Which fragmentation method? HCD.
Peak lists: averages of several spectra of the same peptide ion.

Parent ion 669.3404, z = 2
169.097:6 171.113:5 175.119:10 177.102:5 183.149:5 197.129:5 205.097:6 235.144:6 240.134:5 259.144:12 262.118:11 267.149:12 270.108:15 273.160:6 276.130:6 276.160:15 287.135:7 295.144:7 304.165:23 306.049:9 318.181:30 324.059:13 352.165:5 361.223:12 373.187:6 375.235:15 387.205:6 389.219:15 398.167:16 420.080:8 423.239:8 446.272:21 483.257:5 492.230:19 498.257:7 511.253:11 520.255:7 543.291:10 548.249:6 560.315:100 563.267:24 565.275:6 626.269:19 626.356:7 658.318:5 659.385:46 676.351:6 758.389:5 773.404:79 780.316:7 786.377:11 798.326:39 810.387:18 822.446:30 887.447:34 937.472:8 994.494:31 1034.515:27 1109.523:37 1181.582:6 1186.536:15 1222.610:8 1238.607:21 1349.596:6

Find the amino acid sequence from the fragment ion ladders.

The precursor appears at m/z 669.3404 with charge 2+; its neutral mass is 1336.666 Da.

y ions read from the C-terminal end; the starting point is water plus a proton (19.018):
y ion 492.230: +473.212 = unidentified residues
y ion 563.267: +71.037 = A
y ion 676.351: +113.084 = L/I
y ion 773.404: +97.053 = P
y ion 887.447: +114.043 = N
y ion 1034.515: +147.068 = F
y ion 1181.582: +147.067 = F
y ion 1238.607: +57.025 = G
Remaining mass between the last y ion and MH+: 99.07 = V

Series: b; read from: N-terminus; start: a proton (1.007):
b ion 304.165: +303.158 = a gap (could be F + R, in either order)
b ion 565.275: +261.110 = a gap (could be F + N, in either order)

Sequence with mass gaps: VGFFNPLA[473.212 Da]. I and L are not distinguished.

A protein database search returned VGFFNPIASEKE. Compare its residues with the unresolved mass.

473.212: SEKE, 473.212 by calculation
Whole peptide: calculated 1336.666 Da, measured 1336.666.

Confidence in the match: secure, 99%
Peaks accounted for: 304.17 = b3; 352.17 = int(GFF); 387.21 = y7(2+); 492.23 = y4; 498.26 = int(PIASE); 548.25 = b5-NH3; 563.27 = y5; 565.28 = b5; 626.36 = int(PIASEK); 676.35 = y6; 758.39 = b7-NH3; 773.40 = y7; 887.45 = y8; 1034.52 = y9; 1181.58 = y10; 1238.61 = y11